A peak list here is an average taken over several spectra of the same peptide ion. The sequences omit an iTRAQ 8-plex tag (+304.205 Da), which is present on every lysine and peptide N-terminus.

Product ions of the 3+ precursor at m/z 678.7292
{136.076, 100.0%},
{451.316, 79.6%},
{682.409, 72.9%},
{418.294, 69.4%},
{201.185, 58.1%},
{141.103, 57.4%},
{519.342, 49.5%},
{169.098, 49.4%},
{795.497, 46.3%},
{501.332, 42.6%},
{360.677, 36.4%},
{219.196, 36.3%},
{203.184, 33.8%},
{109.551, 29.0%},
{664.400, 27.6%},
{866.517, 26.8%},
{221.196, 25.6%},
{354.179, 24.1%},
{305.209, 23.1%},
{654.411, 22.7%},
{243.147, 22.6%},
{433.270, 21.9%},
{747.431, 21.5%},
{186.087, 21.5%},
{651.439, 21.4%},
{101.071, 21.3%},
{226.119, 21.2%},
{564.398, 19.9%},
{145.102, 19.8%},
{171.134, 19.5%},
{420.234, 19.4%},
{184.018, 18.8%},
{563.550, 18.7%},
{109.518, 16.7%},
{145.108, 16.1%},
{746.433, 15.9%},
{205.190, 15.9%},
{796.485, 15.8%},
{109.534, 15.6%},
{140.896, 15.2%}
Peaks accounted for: immonium Y 136.076; y(1) 451.316; b(3) 682.409; b(1) 418.294; int. AP-28 141.103; b(2) 519.342; int. AP 169.098; b(4) 795.497; b(2)-18 501.332; b(3)-18 664.400; b(5) 866.517; intact tag 305.209; a(3) 654.411; y(3) 651.439; int. PAG 226.119; y(2) 564.398; y(4)-18 796.485
Top hit: ITYIAPAGQ[Deamidated]YSLK
Certainty: confident, 99%
Share of listed intensity explained: 58% | Cleavages seen: 8 of 12

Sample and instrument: In terms of species, the sample is from Arabidopsis thaliana. Fragmentation = HCD.